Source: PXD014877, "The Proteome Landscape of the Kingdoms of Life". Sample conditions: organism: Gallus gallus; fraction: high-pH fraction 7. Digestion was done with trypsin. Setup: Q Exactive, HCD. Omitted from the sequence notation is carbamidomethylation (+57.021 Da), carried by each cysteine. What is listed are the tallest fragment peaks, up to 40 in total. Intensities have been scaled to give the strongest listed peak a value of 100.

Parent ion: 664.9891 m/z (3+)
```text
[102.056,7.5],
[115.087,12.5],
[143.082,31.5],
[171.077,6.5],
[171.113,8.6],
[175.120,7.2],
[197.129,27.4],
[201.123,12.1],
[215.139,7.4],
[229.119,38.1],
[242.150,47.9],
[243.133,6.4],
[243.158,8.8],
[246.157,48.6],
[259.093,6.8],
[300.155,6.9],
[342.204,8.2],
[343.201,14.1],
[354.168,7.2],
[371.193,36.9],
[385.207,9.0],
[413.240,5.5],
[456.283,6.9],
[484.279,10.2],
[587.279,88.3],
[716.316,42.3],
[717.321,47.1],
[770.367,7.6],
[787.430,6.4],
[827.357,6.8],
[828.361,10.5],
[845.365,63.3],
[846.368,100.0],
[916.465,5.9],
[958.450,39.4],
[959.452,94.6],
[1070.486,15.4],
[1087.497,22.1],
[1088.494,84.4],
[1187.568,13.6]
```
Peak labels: y8 = 787.430, y9 = 916.465, y15^2+ = 770.367, y8-H2O^2+ = 385.207, b2-H2O = 171.077, immonium E = 102.056
Ranking:
1. TSAPPPPGNEEEAAENGVVK	toss-up, 60%
2. another sequence or form	toss-up, 40%
Probably co-isolated: AAVELEEPEDAR (2+, m/z 664.82): b2 = 143.082, y1 = 175.120, b3 = 242.150, y2 = 246.157, b4 = 371.193, b5 = 484.279, y5 = 587.279, y6 = 716.316, y7 = 845.365, y8 = 958.450, y9 = 1087.497